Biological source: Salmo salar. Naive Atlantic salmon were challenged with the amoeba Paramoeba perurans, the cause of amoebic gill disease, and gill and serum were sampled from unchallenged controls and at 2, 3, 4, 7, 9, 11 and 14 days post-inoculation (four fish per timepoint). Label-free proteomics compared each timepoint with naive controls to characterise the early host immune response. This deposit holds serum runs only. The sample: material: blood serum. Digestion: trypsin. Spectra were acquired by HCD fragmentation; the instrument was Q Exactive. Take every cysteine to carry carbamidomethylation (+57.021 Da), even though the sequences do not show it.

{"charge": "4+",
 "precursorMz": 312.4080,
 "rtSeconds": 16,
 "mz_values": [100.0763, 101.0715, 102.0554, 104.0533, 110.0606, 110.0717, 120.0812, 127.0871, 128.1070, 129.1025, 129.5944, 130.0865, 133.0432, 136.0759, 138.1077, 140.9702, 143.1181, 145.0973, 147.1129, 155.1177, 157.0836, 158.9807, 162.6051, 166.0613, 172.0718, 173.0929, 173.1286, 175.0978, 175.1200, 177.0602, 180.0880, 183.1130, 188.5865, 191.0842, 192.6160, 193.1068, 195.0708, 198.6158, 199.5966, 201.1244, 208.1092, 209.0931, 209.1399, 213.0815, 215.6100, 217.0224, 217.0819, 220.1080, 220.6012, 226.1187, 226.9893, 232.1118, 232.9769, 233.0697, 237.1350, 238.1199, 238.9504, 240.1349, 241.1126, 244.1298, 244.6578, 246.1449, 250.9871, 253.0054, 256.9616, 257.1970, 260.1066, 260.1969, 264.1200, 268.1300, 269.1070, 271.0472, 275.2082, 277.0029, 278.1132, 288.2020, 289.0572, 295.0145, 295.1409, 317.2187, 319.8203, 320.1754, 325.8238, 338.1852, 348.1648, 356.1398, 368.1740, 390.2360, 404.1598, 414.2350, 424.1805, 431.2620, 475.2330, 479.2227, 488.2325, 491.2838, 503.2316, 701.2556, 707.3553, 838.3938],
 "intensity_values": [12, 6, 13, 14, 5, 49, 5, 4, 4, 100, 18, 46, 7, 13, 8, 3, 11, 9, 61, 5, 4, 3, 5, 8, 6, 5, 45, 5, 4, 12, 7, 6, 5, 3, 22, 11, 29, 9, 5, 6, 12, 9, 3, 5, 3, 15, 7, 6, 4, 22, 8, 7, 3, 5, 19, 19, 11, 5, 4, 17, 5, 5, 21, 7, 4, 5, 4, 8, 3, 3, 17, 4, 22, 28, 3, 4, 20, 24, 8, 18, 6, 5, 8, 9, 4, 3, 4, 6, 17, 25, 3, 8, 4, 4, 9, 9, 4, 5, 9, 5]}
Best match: ATVHMSETDKK
Estimated probability: 0.99
Modified residues: none
Molecular formula: C51H87N15O19S
Monoisotopic mass: 1245.6023 Da
Backbone bonds with an ion: 8 of 10
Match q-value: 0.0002
Protein match: Kininogen (LOC106584303, A0A1S3PBB7)
Protein positions: 117-127
Neutral mass: 1245.603 Da
Peaks accounted for: 102.0554 immonium E | 104.0533 immonium M | 110.0717 immonium H | 129.1025 y1-H2O | 129.5944 y2-NH3²⁺ | 130.0865 y1-NH3 | 138.1077 y2²⁺ | 145.0973 a2 | 147.1129 y1 | 173.0929 b2 | 246.1449 y4²⁺ | 257.1970 y2-H2O | 275.2082 y2 | 325.8238 y8³⁺ | 338.1852 int. TVH | 356.1398 int. HMS | 368.1740 int. VHM | 390.2360 y3 | 479.2227 y8-H2O²⁺ | 488.2325 y8²⁺ | 491.2838 y4 | 707.3553 y6 | 838.3938 y7